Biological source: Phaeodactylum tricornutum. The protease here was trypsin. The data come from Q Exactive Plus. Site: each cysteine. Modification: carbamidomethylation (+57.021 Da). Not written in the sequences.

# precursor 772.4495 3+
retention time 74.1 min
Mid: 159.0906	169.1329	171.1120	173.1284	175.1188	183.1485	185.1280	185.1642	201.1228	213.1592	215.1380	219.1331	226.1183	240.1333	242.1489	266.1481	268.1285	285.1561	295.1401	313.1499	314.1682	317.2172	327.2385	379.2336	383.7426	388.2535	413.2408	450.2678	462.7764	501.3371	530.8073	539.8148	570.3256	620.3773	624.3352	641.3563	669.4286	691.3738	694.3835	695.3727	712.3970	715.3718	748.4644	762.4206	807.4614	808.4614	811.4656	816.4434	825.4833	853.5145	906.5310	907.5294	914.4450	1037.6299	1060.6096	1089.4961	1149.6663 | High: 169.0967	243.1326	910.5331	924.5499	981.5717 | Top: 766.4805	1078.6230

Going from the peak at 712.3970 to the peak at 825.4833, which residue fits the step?
Here the gap is 113.0863, a match for leucine or isoleucine (L/I) with its residue mass of 113.0841.

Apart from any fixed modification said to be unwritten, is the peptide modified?
None.

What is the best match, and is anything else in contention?
1. ALGINSGVLVLEAPAGSPPALAGLK [high, 99%]

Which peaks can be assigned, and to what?
y_3 = 317.2172, y_4 = 388.2535, y_5 = 501.3371, y_7 = 669.4286, y_8 = 766.4805, y_8++ = 383.7426, y_9 = 853.5145, y_10 = 910.5331, y_11 = 981.5717, y_12 = 1078.6230, y_12++ = 539.8148, y_13 = 1149.6663, b_2 = 185.1280, b_3 = 242.1489, b_8 = 712.3970, b_9 = 825.4833, b_10 = 924.5499, b_11 = 1037.6299, y_12-H2O = 1060.6096, y_12-H2O++ = 530.8073, b_8-H2O = 694.3835, b_8-NH3 = 695.3727, b_9-NH3 = 808.4614, b_10-H2O = 906.5310, b_10-NH3 = 907.5294, int(AP) = 169.0967, int(LG) = 171.1120, int(VL-CO) = 185.1642, int(VL) = 213.1592, int(LE-CO) = 215.1380, int(PAG) = 226.1183, int(APA) = 240.1333, int(LE) = 243.1326, int(PPA) = 266.1481, int(GIN) = 285.1561, int(PAGS) = 313.1499, int(LEA) = 314.1682, int(PPAL) = 379.2336, int(VLEA) = 413.2408, int(PPALA) = 450.2678

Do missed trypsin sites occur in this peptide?
None were missed.

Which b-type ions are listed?
b2, b3, b8, b9, b10 and b11.

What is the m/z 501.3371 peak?
Ion y_5 is the peak at m/z 501.3371: the last 5 residues (LAGLK), charge 1+.

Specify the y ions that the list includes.
y3, y4, y5, y7, y8, y9, y10, y11, y12 and y13.